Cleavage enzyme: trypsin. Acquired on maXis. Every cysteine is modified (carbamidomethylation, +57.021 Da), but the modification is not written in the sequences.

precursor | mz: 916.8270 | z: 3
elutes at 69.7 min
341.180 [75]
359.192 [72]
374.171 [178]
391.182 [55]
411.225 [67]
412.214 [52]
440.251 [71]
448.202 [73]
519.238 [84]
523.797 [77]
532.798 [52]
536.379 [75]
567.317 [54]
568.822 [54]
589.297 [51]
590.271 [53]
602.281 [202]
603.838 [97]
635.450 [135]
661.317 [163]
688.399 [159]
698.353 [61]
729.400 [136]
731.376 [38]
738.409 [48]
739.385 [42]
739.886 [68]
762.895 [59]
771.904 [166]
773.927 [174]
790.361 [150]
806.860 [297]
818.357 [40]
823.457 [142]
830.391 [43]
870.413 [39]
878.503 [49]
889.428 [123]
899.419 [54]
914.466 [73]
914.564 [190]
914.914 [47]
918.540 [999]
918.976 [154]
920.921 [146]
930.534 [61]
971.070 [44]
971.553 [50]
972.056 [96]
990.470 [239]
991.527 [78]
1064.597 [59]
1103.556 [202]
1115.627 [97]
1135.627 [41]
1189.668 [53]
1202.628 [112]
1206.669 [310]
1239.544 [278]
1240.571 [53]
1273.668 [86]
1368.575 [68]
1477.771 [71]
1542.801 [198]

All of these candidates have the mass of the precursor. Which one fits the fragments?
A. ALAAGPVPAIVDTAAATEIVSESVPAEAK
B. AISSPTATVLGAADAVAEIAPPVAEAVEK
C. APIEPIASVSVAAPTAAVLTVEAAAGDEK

C, i.e. APIEPIASVSVAAPTAAVLTVEAAAGDEK. Series b and y, matched ions: 0 for A, 1 for B and 18 for C.

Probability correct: 99%
Ions assigned: {"391.182": "y3+", "448.202": "y4+", "519.238": "y5+", "590.271": "y6+", "661.317": "y7+", "790.361": "y8+", "889.428": "y9+", "990.470": "y10+", "1103.556": "y11+", "1202.628": "y12+", "1273.668": "y13+", "1542.801": "y16+", "771.904": "y16++", "411.225": "b4+", "878.503": "b9+", "1064.597": "b11+", "1135.627": "b12+", "1206.669": "b13+", "762.895": "y16-H2O++", "341.180": "internal-AAPT", "440.251": "internal-PTAAV"}